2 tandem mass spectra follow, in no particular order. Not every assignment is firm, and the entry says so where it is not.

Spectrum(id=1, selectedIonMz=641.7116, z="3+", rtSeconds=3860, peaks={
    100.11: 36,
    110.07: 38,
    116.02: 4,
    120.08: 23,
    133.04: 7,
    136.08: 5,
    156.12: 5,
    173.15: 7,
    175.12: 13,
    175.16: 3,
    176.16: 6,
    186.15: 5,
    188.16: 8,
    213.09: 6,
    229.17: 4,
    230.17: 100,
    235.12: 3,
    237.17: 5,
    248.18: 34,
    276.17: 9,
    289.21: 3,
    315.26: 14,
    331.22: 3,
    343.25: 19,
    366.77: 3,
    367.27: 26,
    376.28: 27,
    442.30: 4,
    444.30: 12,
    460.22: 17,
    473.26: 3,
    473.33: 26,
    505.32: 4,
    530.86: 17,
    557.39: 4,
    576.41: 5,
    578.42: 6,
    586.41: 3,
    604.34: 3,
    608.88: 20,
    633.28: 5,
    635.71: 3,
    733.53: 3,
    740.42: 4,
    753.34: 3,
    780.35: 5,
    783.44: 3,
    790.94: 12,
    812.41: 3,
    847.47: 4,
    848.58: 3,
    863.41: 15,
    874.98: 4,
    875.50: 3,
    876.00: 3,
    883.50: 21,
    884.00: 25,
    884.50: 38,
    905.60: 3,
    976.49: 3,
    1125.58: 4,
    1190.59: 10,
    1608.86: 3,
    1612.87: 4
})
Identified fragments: intact tag (230.17) | y1 (376.28) | y2++ (367.27) | b1 (343.25) | y5++ (530.86) | b6 (863.41) | a1 (315.26) | y10++ (790.94) | b2 (444.30) | b9 (1190.59) | immonium C(cam) (133.04) | y9++ (740.42) | y2 (733.53) | b7 (976.49) | p-H2O+++ (635.71) | b3 (604.34)
Best candidate: [TMT6plex]-ITC[Carbamidomethyl]SGDLVDK[TMT6plex]K[TMT6plex]
Match confidence: 75%

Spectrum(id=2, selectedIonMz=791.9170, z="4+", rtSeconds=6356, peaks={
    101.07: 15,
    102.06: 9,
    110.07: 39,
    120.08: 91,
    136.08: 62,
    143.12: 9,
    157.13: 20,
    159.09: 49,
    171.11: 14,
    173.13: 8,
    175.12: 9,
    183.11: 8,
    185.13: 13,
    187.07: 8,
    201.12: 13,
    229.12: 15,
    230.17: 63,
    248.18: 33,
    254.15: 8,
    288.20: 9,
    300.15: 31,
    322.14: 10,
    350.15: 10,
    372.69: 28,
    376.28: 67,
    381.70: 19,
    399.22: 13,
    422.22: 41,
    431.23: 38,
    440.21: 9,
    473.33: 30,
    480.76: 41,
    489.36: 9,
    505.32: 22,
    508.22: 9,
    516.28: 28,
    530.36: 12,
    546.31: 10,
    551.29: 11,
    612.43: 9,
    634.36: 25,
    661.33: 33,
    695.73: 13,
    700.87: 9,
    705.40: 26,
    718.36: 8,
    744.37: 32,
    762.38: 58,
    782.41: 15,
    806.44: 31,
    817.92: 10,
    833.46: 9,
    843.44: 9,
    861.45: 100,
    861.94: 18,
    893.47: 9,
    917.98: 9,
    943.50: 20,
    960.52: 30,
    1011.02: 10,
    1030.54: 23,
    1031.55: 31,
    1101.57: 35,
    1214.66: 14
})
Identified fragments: b6 (861.45) | y1 (376.28) | intact tag (230.17) | immonium Y (136.08) | b5 (762.38) | immonium W (159.09) | immonium H (110.07) | y8 (1101.57) | b4 (661.33) | b5-H2O (744.37) | internal ALD (300.15) | y5 (806.44) | b8 (1031.55) | b7 (960.52) | y4 (705.40) | y3 (634.36) | y7 (1030.54) | y2 (505.32) | y6 (943.50) | internal AL-CO (157.13) | y11++ (782.41) | immonium Q (101.07) | internal LD (229.12) | internal VA (171.11) | y9 (1214.66) | internal AL (185.13) | internal VALD (399.22) | internal TV (201.12) | y8++ (551.29) | y12++ (817.92) | b3 (546.31) | internal YW (350.15) | y16++ (1011.02) | internal SAY (322.14) | y10++ (700.87) | internal SAYW (508.22) | b6-H2O (843.44) | immonium E (102.06) | internal VA-CO (143.12) | y14++ (917.98) | a6 (833.46) | internal TV-CO (173.13) | internal TV-H2O (183.11) | internal DA (187.07)
Best candidate: [TMT6plex]-STQDTVVALDALSAYWIASHTAEEK[TMT6plex]
Match confidence: 75%

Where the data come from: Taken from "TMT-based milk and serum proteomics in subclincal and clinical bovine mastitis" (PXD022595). The sample originates from Bos taurus. Conditions of this sample: material: serum. Proteins were subjected to digestion with trypsin. Instrument: Q Exactive.